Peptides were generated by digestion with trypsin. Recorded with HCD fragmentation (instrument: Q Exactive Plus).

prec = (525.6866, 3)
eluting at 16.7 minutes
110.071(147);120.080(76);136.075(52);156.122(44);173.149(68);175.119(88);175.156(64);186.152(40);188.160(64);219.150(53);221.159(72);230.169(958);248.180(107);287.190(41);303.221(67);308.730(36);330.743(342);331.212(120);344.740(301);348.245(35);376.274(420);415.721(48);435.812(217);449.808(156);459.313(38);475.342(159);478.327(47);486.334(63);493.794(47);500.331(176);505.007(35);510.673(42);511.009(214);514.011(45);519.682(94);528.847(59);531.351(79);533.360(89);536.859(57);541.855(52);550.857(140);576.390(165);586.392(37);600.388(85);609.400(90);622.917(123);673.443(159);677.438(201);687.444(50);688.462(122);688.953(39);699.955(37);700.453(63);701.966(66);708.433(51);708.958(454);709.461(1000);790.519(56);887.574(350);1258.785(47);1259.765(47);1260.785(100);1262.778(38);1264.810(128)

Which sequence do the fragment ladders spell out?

Precursor at m/z 525.6866 and 3+, hence neutral mass 1574.038 Da.

y ions read from the C-terminal end; the starting point is water plus a proton (19.018):
y1 376.274: +357.256 = K(+229.16)
y2 475.342: +99.068 = V
y3 576.390: +101.048 = T
y4 677.438: +101.048 = T
y5 790.519: +113.081 = L/I
y6 887.574: +97.055 = P
From the last y ion to the whole peptide (MH+): 687.47 = a gap that fits K(+229.16) + T, after taking off the terminal +229.16 (order open)

Result: <gap 687.47>PLTTVK[TMT6plex], incomplete where a mass is shown. Any L could be I.

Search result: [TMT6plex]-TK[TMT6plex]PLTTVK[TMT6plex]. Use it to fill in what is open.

687.47 = [TMT6plex]-TK[TMT6plex] (calculated 687.469)
Whole peptide: calculated 1574.038 Da, measured 1574.038.

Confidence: 0.99
Peak assignments:
ion	m/z
y(1)+	376.274
y(2)+	475.342
y(3)+	576.390
y(4)+	677.438
y(5)+	790.519
y(6)+	887.574
y(7)++	622.917
b(2)++	344.740
b(4)++	449.808
b(5)++	500.331
b(6)++	550.857
b(7)++	600.388
b(6)-H2O++	541.855
a(1)+	303.221
prec-H2O+++	519.682
cleaved tag	230.169